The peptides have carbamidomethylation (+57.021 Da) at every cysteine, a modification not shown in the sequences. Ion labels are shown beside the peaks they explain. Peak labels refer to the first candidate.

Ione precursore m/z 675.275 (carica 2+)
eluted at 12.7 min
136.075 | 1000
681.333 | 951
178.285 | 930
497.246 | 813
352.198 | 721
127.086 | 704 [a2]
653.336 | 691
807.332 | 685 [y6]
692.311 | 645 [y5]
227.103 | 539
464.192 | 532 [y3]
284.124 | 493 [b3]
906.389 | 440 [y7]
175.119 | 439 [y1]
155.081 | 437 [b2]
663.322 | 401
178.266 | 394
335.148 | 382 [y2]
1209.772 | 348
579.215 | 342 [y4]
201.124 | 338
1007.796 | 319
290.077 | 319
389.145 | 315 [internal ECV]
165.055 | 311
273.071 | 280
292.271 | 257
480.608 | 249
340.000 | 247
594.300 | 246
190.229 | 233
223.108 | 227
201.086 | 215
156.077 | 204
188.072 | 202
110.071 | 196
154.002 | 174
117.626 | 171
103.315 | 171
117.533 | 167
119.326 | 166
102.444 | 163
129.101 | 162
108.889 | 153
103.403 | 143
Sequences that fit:
1. GPECVDIDECR 99%
Mods: only the fixed ones
Calculated mass: 1348.5388 Da
Intensity explained: 31%
Source protein: EGF-containing fibulin-like extracellular matrix protein 2 (EFEMP2, O95967)
Observed mass: 1348.535 Da
Specificity: one end was not made by the enzyme
Order not shown by the fragments: G1-P2

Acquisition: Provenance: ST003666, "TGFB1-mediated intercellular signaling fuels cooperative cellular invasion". Sampled organism(s): Homo sapiens. Recorded for this sample: material: conditioned medium; strain: follower subpopulation. Enzyme used for proteolysis: trypsin. Instrument: Thermo Orbitrap Fusion Lumos Tribrid, HCD.